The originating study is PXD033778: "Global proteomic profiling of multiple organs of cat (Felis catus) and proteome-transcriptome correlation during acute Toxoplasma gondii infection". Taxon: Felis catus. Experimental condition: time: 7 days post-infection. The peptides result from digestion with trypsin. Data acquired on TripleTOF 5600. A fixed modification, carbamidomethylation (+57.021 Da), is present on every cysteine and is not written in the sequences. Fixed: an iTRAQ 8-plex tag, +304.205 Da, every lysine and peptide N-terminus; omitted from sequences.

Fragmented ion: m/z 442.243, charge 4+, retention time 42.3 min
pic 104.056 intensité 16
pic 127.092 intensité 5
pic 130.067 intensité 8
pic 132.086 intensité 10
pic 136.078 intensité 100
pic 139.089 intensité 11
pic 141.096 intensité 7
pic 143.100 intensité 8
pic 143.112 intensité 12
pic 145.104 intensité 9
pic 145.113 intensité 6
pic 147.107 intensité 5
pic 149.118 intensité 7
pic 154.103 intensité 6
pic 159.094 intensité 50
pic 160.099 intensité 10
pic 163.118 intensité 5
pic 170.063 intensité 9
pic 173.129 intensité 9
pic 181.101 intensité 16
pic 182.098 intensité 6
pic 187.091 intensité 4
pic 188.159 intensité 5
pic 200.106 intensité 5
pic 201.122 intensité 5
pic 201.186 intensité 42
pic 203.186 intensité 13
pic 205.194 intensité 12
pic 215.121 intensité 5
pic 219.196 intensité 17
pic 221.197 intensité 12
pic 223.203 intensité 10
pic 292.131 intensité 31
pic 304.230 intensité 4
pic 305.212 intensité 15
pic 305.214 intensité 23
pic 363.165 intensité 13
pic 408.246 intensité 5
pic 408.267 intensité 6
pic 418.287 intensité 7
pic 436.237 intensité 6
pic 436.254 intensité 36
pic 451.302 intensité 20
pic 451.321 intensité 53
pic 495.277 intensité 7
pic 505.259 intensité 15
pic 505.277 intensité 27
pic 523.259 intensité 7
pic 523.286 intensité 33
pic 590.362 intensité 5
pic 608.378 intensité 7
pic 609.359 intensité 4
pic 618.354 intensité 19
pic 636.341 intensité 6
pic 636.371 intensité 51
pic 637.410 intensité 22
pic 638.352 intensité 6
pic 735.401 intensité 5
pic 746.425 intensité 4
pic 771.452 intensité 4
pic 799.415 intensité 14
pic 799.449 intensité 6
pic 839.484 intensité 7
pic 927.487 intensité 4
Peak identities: y1 +K 451.321, y2 +W 637.410, y4 +AM 839.484, b1 +M 436.254, b2 +S 523.286, b3 +I 636.371, b5 +YQ 927.487, b2-18 505.277, b3-18 618.354, a3 608.378, internal SI-28 173.129, internal QA 200.106, internal SI 201.122, internal YQ 292.131, internal YQA 363.165, immonium Y 136.078, immonium W 159.094, whole tag 305.214, immonium W isotope 160.099
Top candidate: MSIYQAMWK
How sure: 0.99
Intensity explained: 55% | Backbone bonds with an ion: 6 of 8 | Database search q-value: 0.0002 | Organism: Felis catus | Measured neutral mass: 1764.943 Da | Residues the ladder does not order: Y4-Q5, A6-M7